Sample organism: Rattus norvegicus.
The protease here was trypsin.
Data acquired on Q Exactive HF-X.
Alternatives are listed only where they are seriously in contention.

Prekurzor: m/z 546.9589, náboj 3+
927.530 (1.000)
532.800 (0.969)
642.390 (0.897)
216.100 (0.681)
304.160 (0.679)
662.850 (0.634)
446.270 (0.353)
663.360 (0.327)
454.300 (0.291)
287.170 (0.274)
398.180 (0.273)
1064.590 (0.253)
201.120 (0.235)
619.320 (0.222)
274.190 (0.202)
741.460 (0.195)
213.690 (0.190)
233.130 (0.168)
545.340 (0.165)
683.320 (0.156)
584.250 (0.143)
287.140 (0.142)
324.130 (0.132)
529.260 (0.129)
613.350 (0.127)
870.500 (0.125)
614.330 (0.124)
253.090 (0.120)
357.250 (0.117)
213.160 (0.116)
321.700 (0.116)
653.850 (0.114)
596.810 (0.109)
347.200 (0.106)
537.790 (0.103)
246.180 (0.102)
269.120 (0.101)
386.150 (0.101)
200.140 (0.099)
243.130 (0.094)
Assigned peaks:
446.270 y4
545.340 y5
642.390 y6
321.700 y6²⁺
741.460 y7
870.500 y8
927.530 y9
1064.590 y10
532.800 y10²⁺
614.330 y11²⁺
662.850 y12²⁺
216.100 b3
653.850 y12-H2O²⁺
324.130 int HGE
398.180 int PYH
584.250 int PYHGE
Sequence: SAGVPYHGEVPVSLAR [99%]
Mods: none; Monoisotopic mass: 1637.8526 Da; Error: +1.4 ppm; Share of listed intensity explained: 59%; Bonds covered: 10 of 15; From protein: Spectrin beta chain, non-erythrocytic 2 (Sptbn2, Q9QWN8)